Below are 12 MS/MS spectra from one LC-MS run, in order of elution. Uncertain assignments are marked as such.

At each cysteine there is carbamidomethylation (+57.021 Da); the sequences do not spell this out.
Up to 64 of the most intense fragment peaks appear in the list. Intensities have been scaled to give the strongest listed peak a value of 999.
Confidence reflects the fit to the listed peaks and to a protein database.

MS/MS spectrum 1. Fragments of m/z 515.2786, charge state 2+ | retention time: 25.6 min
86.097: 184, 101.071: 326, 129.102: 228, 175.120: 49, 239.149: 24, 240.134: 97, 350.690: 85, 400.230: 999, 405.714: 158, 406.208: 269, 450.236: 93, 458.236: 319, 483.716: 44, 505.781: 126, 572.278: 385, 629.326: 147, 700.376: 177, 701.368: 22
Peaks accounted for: 86.097 [imm(L/I)], 101.071 [imm(Q)], 175.120 [y(1)], 350.690 [y(7)^2+], 400.230 [y(4)], 405.714 [y(8)-18^2+], 406.208 [y(8)-17^2+], 458.236 [y(9)^2+], 572.278 [y(6)], 629.326 [b(6)], 700.376 [y(7)]
Ranking:
- LSQKGDPAGR via the M+1 peak	near certain

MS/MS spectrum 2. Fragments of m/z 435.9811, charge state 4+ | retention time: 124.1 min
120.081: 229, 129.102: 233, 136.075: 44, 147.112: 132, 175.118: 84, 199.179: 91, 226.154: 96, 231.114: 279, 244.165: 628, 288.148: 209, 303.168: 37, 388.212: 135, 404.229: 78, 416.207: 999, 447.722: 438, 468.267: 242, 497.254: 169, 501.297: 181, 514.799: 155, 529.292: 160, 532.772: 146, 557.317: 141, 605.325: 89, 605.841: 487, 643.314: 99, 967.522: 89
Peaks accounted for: 136.075 [imm(Y)], 175.118 [y(1)], 244.165 [a(3)], 303.168 [y(5)^2+], 447.722 [y(8)^2+], 468.267 [y(4)], 497.254 [y(9)^2+], 532.772 [y(10)^2+], 605.325 [y(5)]
Ranking:
- IGTYQLAVSAMHHGVR via the M+1 peak	very likely

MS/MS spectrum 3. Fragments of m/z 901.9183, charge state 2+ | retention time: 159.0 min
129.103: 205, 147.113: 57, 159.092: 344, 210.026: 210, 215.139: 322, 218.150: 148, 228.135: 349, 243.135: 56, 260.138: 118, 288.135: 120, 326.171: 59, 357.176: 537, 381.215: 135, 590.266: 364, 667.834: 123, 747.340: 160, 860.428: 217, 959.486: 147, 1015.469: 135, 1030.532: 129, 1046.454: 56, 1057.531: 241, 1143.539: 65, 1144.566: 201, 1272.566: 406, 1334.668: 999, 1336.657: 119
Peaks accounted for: 129.103 [y(1)-18], 147.113 [y(1)], 159.092 [imm(W)], 215.139 [a(2)], 218.150 [y(2)], 243.135 [b(2)], 326.171 [b(3)-18], 381.215 [y(3)], 1015.469 [y(8)], 1143.539 [y(9)], 1272.566 [y(10)]
Ranking:
- ELTWEQNEDYLYAK via the M+1 peak	near certain

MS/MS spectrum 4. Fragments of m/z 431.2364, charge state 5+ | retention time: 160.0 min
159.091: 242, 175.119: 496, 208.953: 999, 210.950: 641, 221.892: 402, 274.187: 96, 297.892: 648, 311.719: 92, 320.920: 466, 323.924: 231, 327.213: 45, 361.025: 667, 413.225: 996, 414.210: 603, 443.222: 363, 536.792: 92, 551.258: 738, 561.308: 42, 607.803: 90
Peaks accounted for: 159.091 [imm(W)], 175.119 [y(1)], 274.187 [y(2)], 327.213 [b(3)], 443.222 [y(7)^2+], 551.258 [y(9)^2+], 607.803 [y(10)^2+]
Ranking:
- GIRLPLTWLSEGCHEKVR via the M+1 peak	very likely

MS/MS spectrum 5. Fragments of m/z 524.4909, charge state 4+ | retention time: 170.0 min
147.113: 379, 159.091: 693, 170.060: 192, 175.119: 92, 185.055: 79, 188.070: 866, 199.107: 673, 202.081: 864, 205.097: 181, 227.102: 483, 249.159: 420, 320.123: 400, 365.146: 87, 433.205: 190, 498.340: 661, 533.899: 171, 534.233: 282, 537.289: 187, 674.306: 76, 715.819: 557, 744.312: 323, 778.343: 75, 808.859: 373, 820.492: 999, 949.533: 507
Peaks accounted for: 147.113 [y(1)], 159.091 [imm(W)], 185.055 [b(2)-17], 202.081 [b(2)], 365.146 [b(3)], 433.205 [y(14)^4+], 715.819 [y(12)^2+], 808.859 [y(13)^2+]
Ranking:
- SNYLWDESAHLYEHAMK via the M+1 peak	very likely

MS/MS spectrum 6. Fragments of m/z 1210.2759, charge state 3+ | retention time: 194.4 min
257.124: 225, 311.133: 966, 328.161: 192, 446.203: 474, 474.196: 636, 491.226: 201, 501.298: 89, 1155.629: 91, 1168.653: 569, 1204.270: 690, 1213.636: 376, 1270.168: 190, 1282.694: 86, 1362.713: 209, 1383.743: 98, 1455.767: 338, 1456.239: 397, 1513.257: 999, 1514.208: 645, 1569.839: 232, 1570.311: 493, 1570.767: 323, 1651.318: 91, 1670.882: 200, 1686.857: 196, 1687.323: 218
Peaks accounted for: 257.124 [b(2)], 311.133 [b(3)-17], 328.161 [b(3)], 474.196 [b(4)-17], 491.226 [b(4)], 501.298 [y(5)], 1168.653 [y(12)], 1204.270 [prec-18^3+], 1213.636 [y(24)^2+], 1270.168 [y(25)^2+], 1282.694 [y(13)], 1383.743 [y(14)], 1456.239 [y(28)^2+], 1513.257 [y(29)^2+], 1651.318 [y(31)^2+], 1686.857 [y(32)^2+]
Ranking:
- QQAYINGEWLDADN(deam)GQTIKVTNPATGEVIGTVPK	toss-up
- QQAYIN(deam)GEWLDADNGQTIKVTNPATGEVIGTVPK	long shot
- QQAYINGEWLDADNGQ(deam)TIKVTNPATGEVIGTVPK	long shot
Positional isomers that this scan does not fully resolve.

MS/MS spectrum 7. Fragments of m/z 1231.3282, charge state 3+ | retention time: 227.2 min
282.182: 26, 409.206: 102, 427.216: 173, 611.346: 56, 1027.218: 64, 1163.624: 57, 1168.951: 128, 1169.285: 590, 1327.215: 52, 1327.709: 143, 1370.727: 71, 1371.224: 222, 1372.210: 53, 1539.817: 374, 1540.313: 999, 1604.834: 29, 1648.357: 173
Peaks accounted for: 282.182 [b(3)], 611.346 [b(6)], 1169.285 [y(34)^3+], 1327.709 [y(26)^2+], 1371.224 [y(27)^2+], 1540.313 [y(30)^2+], 1604.834 [y(31)^2+], 1648.357 [y(32)^2+]
Ranking:
- LAPLSEPLQSGSTVEIVSAPGARPNPAWLN(deam)FVVSGK via the M+2 peak	long shot
- LAPLSEPLQSGSTVEIVSAPGARPN(deam)PAWLNFVVSGK via the M+2 peak	long shot

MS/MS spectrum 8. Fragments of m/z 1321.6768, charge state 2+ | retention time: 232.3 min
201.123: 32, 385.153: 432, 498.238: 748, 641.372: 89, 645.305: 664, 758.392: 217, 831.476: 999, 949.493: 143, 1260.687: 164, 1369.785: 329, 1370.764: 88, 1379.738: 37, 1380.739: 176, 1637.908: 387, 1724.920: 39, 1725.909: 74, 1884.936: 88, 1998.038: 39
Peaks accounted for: 385.153 [b(3)], 498.238 [b(4)], 645.305 [b(5)], 758.392 [b(6)], 831.476 [y(7)], 1369.785 [y(13)], 1637.908 [y(16)], 1724.920 [y(17)], 1725.909 [y(17) M+1], 1884.936 [y(18)], 1998.038 [y(19)]
Ranking:
- CQ(-nh3)ILFLCSPGNPTGALVPMNTLKK	toss-up

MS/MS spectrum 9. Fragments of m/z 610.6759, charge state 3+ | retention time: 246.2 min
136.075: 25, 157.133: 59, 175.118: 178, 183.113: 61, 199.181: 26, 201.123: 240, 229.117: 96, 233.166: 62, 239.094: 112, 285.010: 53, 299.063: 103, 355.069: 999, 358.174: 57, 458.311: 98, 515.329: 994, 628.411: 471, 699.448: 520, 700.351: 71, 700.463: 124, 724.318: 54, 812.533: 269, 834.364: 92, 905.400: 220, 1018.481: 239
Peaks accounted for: 136.075 [imm(Y)], 175.118 [y(1)], 458.311 [y(4)], 515.329 [y(5)], 628.411 [y(6)], 699.448 [y(7)], 812.533 [y(8)], 834.364 [b(8)], 905.400 [b(9)], 1018.481 [b(10)]
Ranking:
- VAQQ(deam)GAYDAIIALGAVIR	toss-up
- VAQ(deam)QGAYDAIIALGAVIR	long shot
Positional isomers that this scan does not fully resolve.

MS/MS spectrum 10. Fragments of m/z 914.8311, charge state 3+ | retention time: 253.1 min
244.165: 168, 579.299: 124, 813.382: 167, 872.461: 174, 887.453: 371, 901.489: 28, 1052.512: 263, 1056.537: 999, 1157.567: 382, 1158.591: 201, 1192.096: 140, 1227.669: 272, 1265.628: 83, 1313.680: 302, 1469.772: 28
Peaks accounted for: 244.165 [y(4)^2+], 1313.680 [b(13)]
Ranking:
- DAGIDASKIDDVILVGGQTRMPLVQK via the M+3 peak	toss-up

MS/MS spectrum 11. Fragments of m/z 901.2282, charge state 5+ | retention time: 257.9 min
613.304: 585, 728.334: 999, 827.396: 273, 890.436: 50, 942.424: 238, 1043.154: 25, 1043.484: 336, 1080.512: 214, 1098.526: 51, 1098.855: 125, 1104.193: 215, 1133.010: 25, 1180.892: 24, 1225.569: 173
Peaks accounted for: 613.304 [y(5)], 728.334 [y(6)], 827.396 [y(7)], 942.424 [y(8)], 1043.484 [y(9)], 1104.193 [b(28)^3+], 1133.010 [y(19)^2+]
Ranking:
- LATQALYQWHMAQHSLNEIEAQFRVDNDFTDVDGAYFR via the M+2 peak	toss-up
- LATQALYQWHM(ox)AQHSLNEVEAQFRVDNDFTDVDGAYFR	long shot
The evidence is split between these peptides.

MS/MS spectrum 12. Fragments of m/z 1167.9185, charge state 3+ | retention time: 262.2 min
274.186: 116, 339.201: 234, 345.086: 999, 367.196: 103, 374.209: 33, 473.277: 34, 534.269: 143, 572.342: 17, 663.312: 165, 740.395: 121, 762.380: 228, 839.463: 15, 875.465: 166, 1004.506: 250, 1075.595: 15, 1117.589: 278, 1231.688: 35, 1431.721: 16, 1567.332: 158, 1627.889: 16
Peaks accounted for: 534.269 [b(10)^2+], 875.465 [y(15)^2+], 1431.721 [y(25)^2+]
Ranking:
- THGIDLELMGALTPNWQVGAGYTYSQTKYRK via the M+3 peak	long shot
- THGIDLELMGALTPNWQVGAGYTYSQ(deam)TKYRK via the M+2 peak	long shot
- THGIDLELMGALTPN(deam)WQVGAGYTYSQTKYRK via the M+2 peak	long shot
The extra dalton could be deamidation or an isotope peak.

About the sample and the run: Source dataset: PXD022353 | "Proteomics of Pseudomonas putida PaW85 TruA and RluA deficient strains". Sample organism: Pseudomonas putida KT2440. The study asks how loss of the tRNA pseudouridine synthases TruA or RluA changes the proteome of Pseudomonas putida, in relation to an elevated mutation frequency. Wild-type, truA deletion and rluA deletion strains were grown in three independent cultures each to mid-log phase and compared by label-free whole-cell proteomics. Sample conditions: strain: PaW85 (KT2440 isogenic); material: whole cells; genotype: rluA deletion; medium: M9 glucose + casamino acids; time: mid-log phase. The digest was prepared with trypsin. The mass spectrometer was LTQ Orbitrap XL.